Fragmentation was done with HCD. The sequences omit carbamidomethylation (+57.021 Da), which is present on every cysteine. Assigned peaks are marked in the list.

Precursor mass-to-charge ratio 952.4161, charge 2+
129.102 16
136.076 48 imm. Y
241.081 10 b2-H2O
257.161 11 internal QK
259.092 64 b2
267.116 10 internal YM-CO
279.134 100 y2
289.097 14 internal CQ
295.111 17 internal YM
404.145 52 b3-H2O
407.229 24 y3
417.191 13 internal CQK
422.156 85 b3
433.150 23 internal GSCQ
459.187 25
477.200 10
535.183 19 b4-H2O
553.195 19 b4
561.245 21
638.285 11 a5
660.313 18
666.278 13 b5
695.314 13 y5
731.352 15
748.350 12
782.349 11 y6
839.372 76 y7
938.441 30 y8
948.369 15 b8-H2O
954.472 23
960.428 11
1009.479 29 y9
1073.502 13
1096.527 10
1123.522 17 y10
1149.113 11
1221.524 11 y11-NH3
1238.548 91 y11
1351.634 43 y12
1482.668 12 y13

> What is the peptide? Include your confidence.
EEYMLN(deam)NAVGSCQKPY
How sure: 0.95
Alternative assignments: none

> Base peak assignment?
Peak m/z 279.134 -> y2: the last 2 residues (PY), charge 1+.

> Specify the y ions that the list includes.
y2, y3, y5, y6, y7, y8, y9, y10, y11, y12 and y13.

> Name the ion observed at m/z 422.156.
m/z: 422.156 | Ion: b3 | Description: the first 3 residues (EEY), charge 1+